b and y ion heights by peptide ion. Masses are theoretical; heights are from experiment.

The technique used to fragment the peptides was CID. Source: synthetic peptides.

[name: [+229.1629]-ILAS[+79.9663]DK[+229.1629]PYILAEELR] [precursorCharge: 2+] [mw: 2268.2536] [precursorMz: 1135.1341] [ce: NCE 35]
1) 1103.609(100) y9
2) 1460.867(63) y10
3) 730.409(30) y6
4) 809.401(20) b5
5) 1006.557(20) y8
6) 1048.078(20) b14++
7) 991.536(17) b13++
8) 1575.894(15) y11
9) 1166.659(14) b6
10) 862.494(11) b11++
11) 871.950(11) y12++
12) 964.011(11) y14++
13) 927.015(10) b12++
14) 1426.775(8) b8
15) 456.338(7) b2
16) 527.375(7) b3
17) 843.493(7) y7
18) 907.469(7) y13++
19) 343.254(6) b1
20) 694.374(6) b4
21) 788.451(6) y11++
22) 826.975(6) b10++
23) 1263.711(6) b7
24) 417.246(5) y3
25) 546.288(5) y4
26) 617.325(5) y5
27) 713.891(4) b8++
28) 1539.859(4) b9
29) 770.433(3) b9++
30) 1652.943(3) b10
31) 552.308(2) y9++
32) 632.359(2) b7++
33) 1742.893(2) y12
34) 1813.930(2) y13
35) 1982.065(2) b13
36) 1723.980(1) b11
37) 1927.014(1) y14

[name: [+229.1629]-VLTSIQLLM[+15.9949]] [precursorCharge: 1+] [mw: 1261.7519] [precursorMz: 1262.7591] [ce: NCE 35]
1) 1097.713(100) b8
2) 984.629(76) b7
3) 871.545(41) b6
4) 630.402(37) b4
5) 743.486(15) b5
6) 442.323(4) b2
7) 543.370(4) b3
8) 934.528(3) y8
9) 821.444(1) y7

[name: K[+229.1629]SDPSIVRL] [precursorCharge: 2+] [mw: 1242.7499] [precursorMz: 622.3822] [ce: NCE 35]
1) 556.835(100) b8++
2) 857.493(58) b6
3) 744.409(53) b5
4) 400.237(42) y7++
5) 956.561(37) b7
6) 657.377(16) b4
7) 500.355(11) y4
8) 329.192(5) b4++
9) 372.708(5) b5++
10) 387.271(5) y3
11) 587.388(5) y5

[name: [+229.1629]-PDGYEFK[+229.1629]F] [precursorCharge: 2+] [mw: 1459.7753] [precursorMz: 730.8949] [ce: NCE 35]
1) 442.250(100) b2
2) 1019.540(93) y6
3) 648.355(55) b7++
4) 670.413(24) y3
5) 791.377(19) b5
6) 523.344(9) y2
7) 799.455(9) y4
8) 662.335(7) b4
9) 938.446(6) b6
10) 499.271(5) b3
11) 962.518(5) y5
12) 1134.567(4) y7

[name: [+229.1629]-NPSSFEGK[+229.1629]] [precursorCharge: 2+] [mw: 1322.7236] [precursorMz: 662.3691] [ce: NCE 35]
1) 980.525(100) y7
2) 344.213(54) b1
3) 433.297(39) y2
4) 891.441(23) b6
5) 562.340(13) y3
6) 709.408(12) y4
7) 796.440(12) y5
8) 615.330(8) b4
9) 376.276(7) y1
10) 762.398(7) b5
11) 883.472(7) y6
12) 528.298(6) b3
13) 490.766(5) y7++
14) 948.462(4) b7
15) 441.266(3) b2
16) 442.240(1) y6++

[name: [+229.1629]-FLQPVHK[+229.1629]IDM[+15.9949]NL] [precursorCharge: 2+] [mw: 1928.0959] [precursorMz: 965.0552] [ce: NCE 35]
1) 768.969(100) b9++
2) 618.381(29) b3
3) 899.508(21) b11++
4) 1311.729(21) y9
5) 654.913(17) b7++
6) 711.455(17) b8++
7) 814.502(12) b5
8) 842.486(12) b10++
9) 377.239(8) b1
10) 490.323(8) b2
11) 1115.608(4) y7

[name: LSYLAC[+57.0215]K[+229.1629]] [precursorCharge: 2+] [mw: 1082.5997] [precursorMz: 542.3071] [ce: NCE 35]
1) 607.344(100) y3
2) 536.306(86) y2
3) 442.249(57) y5++
4) 376.276(52) y1
5) 477.271(30) b4
6) 364.187(27) b3
7) 720.428(21) y4
8) 708.339(14) b6
9) 485.765(8) y6++
10) 360.717(6) y4++
11) 548.308(6) b5
12) 883.491(4) y5
13) 201.123(2) b2

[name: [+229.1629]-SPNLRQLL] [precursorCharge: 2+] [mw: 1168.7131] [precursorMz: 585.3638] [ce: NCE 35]
1) 528.298(100) b3
2) 519.817(72) b7++
3) 529.346(71) y4
4) 853.525(53) y7
5) 399.245(49) b5++
6) 463.274(41) b6++
7) 317.202(31) b1
8) 641.382(18) b4
9) 642.430(10) y5
10) 797.483(7) b5
11) 427.266(4) y7++
12) 756.473(4) y6
13) 414.255(3) b2
14) 245.186(2) y2
15) 373.245(2) y3
16) 378.740(2) y6++
17) 925.542(1) b6

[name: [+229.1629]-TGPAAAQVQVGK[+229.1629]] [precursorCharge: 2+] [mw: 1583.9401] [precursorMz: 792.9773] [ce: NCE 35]
1) 433.297(100) y2
2) 376.276(41) y1
3) 958.588(28) y7
4) 627.366(27) b5
5) 826.462(25) b7
6) 1053.589(24) b9
7) 1152.657(24) b10
8) 532.366(23) y3
9) 660.424(23) y4
10) 925.530(20) b8
11) 759.493(18) y5
12) 887.551(18) y6
13) 1254.737(18) y11
14) 698.403(15) b6
15) 1197.715(15) y10
16) 331.218(13) b1
17) 556.329(13) b4
18) 599.361(10) y10++
19) 1029.625(10) y8
20) 1209.679(8) b11
21) 388.239(7) b2
22) 627.872(4) y11++
23) 1100.662(3) y9
24) 485.292(1) b3
25) 550.835(1) y9++

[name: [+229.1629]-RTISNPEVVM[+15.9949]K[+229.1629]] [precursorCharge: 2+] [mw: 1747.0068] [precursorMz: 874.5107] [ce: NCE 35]
1) 801.478(100) b5
2) 1027.573(72) b7
3) 376.276(68) y1
4) 1225.710(60) b9
5) 947.543(48) y6
6) 721.448(36) y4
7) 850.491(36) y5
8) 1126.642(36) b8
9) 1362.750(32) y10
10) 622.380(28) y3
11) 1372.746(28) b10
12) 600.403(20) b3
13) 686.876(20) b10++
14) 687.435(20) b4
15) 386.271(16) b1
16) 523.311(16) y2
17) 1061.586(16) y7
18) 1148.618(16) y8
19) 1261.702(16) y9
20) 401.243(8) b5++
21) 487.319(8) b2
22) 514.290(8) b7++
23) 563.825(8) b8++
24) 574.813(8) y8++
25) 613.359(8) b9++
26) 631.355(8) y9++
27) 681.879(8) y10++
28) 898.531(8) b6

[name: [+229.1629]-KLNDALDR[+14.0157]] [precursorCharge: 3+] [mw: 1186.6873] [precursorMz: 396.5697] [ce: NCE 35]
1) 386.232(100) b5++
2) 417.246(82) y3
3) 359.180(69) y6++
4) 471.349(63) b2
5) 350.713(49) b4++
6) 304.162(36) y2
7) 488.283(29) y4
8) 603.310(27) y5
9) 442.774(21) b6++
10) 189.135(20) y1
11) 500.287(17) b7++
12) 585.392(15) b3
13) 293.200(11) b3++
14) 302.158(11) y5++
15) 209.126(10) y3++
16) 236.178(7) b2++
17) 358.265(5) b1
18) 415.722(5) y7++
19) 244.645(4) y4++
20) 700.419(4) b4
21) 717.353(3) y6
22) 830.437(1) y7

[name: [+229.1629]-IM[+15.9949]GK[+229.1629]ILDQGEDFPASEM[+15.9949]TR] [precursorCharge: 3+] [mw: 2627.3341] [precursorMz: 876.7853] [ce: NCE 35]
1) 623.386(100) b7++
2) 837.960(75) b11++
3) 806.351(62) y14++
4) 954.435(54) y8
5) 807.367(33) y7
6) 1383.584(25) y12
7) 780.447(17) b10++
8) 911.495(17) b12++
9) 1103.577(12) b16++
10) 343.254(8) b1
11) 565.872(8) b6++
12) 687.415(8) b8++
13) 995.540(8) b14++
14) 1069.462(8) y9
15) 1070.033(8) y17++
16) 1143.551(8) y18++
17) 1227.619(8) b18++
18) 477.721(4) y8++
19) 509.330(4) b5++
20) 715.926(4) b9++
21) 862.893(4) y15++
22) 1039.056(4) b15++
23) 1255.526(4) y11

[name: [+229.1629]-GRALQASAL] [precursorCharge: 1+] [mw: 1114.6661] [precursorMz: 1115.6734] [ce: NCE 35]
1) 984.579(100) b8
2) 755.473(43) b5
3) 627.414(37) b4
4) 913.542(37) b7
5) 826.510(36) b6
6) 443.293(33) b2
7) 829.489(19) y8
8) 514.330(13) b3

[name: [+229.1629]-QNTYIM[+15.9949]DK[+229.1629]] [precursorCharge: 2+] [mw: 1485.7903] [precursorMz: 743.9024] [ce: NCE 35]
1) 376.276(100) y1
2) 1111.529(59) b7
3) 849.467(21) b5
4) 1129.576(18) y7
5) 358.229(16) b1
6) 573.319(13) b3
7) 472.272(12) b2
8) 736.383(12) b4
9) 491.303(10) y2
10) 638.338(10) y3
11) 914.485(8) y5
12) 1015.533(8) y6
13) 751.422(6) y4
14) 996.502(6) b6